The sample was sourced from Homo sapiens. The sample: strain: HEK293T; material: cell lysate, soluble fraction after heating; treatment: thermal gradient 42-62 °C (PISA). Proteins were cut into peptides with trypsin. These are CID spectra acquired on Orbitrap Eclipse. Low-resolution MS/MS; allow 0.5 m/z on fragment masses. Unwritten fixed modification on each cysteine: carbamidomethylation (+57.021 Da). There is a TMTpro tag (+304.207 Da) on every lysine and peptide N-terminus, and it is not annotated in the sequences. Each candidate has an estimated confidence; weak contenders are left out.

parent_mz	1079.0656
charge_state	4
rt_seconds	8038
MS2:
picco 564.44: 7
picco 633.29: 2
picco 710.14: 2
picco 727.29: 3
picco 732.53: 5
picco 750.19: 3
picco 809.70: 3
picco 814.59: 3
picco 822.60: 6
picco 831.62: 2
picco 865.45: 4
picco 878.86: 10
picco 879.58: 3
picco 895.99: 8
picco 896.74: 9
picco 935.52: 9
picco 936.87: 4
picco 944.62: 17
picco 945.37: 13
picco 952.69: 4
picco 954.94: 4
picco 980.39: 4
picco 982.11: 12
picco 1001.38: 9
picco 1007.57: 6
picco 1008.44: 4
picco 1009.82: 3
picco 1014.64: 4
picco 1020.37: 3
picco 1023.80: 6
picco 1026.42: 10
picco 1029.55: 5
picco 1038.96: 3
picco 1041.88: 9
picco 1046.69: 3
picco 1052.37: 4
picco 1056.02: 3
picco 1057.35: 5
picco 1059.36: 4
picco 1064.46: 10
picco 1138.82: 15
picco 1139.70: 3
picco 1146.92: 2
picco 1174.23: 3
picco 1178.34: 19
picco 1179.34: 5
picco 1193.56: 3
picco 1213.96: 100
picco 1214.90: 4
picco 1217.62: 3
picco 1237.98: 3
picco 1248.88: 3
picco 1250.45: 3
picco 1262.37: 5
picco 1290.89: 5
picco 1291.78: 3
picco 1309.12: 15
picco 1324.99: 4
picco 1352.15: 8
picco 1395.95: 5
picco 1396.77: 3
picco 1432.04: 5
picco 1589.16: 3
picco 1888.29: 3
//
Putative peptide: RLEDSSQQLGDQEPLGSPLAPGPLAQSVDSNKEEL - 99%
Modified residues: only the fixed ones
Elemental formula: C172[13C]14H304N46[15N]4O66
Monoisotopic mass: 4312.2320 Da
Precursor mass error: +0.3 ppm
Matched intensity: 54%
Backbone bonds with an ion: 16 of 34
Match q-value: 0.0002
Observed mass: 4312.233 Da
Residues whose order the peaks leave open: R1-Q8, L9-G10, D11-Q12, E13-L15, G16-L19, A20-G22, P23-L24, E34-L35
Peak annotations: y21++ or b20++ at 1213.96, b19++ at 1178.34, b14++ or y15++ at 944.62, y7 at 1138.82, b32+++ at 1309.12, b17-H2O++ at 1064.46, b15++ at 1001.38, b33+++ at 1352.15, y6 at 1023.80, y4 at 822.60, b22++ at 1290.89, b24++ at 1395.95, y9 at 1324.99, y5 at 936.87, y16++ at 980.39, b8 at 1248.88, y7 13C at 1139.70, y10++ at 727.29, y8 at 1237.98, b12++ at 831.62, b10++ at 710.14